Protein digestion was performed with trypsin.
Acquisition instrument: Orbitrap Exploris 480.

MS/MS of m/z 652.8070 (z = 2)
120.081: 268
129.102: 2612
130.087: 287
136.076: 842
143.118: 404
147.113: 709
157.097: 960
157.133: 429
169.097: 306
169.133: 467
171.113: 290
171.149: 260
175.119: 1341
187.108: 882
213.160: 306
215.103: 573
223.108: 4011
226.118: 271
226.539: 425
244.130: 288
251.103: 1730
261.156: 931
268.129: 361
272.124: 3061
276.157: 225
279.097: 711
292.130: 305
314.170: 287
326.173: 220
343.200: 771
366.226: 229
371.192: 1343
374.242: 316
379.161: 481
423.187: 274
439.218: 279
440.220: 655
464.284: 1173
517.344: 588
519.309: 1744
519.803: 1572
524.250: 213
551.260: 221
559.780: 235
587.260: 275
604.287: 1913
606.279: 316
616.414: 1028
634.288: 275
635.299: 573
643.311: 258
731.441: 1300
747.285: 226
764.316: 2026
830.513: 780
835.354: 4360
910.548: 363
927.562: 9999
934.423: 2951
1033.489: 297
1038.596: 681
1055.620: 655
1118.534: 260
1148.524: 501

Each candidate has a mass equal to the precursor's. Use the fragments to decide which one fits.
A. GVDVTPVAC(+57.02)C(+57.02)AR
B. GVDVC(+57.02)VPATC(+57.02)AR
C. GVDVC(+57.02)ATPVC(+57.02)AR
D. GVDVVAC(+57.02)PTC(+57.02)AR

Candidate D: GVDVVAC(+57.02)PTC(+57.02)AR. Per candidate, the matched b and y ions number 7 for A, 7 for B, 7 for C and 10 for D.

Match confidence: 99%
Peak labels:
835.354 y7
272.124 b3
934.423 y8
129.102 a2
764.316 y6
604.287 y5
371.192 b4
175.119 y1
157.097 b2
343.200 a4
1148.524 y10
1033.489 y9
244.130 a3
314.170 int VDV
587.260 y5-NH3
747.285 y6-NH3